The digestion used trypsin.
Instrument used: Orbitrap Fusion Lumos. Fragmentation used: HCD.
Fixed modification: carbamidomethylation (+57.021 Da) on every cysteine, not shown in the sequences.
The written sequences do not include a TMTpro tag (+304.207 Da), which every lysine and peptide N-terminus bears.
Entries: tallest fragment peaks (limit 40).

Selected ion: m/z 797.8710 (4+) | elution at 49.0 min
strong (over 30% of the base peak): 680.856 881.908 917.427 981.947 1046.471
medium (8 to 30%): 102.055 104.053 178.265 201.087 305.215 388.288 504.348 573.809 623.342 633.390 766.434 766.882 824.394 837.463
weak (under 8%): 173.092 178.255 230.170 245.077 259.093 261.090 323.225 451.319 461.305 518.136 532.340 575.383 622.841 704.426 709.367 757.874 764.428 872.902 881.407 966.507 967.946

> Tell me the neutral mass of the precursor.
Applying (m/z − 1.00728) × 4 yields 3187.455 Da.

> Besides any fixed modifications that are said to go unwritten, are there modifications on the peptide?
No, none to report.

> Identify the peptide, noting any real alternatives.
{"LERENAEVDGDDDAEEMEAKAED": 0.99}

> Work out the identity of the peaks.
E immonium = 102.06, M immonium = 104.05, int. AE-CO = 173.09, int. AE = 201.09, y2-H2O = 245.08, int. EE = 259.09, int. EM = 261.09, whole tag = 305.22, int. AK = 504.35, b7++ = 573.81, int. AKA = 575.38, b8++ = 623.34, int. EAK = 633.39, b9++ = 680.86, int. EAKA = 704.43, b10++ = 709.37, b11-H2O++ = 757.87, int. MEAK = 764.43, y4 = 766.43, b11++ = 766.88, b12++ = 824.39, y5 = 837.46, b13-H2O++ = 872.90, b13++ = 881.91, b14++ = 917.43, y6 = 966.51, b15++ = 981.95, b16++ = 1046.47

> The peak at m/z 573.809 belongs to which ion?
The identity of the m/z 573.809 peak is b7++: the first 7 residues (LERENAE), charge 2+.

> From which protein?
Eukaryotic translation initiation factor 2 subunit 1 (Eif2s1, Q6ZWX6), residues 293 to 315.

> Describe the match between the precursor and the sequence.
Calculated m/z 797.8722 implies an error of -1.5 ppm.

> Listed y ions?
y4, y5 and y6.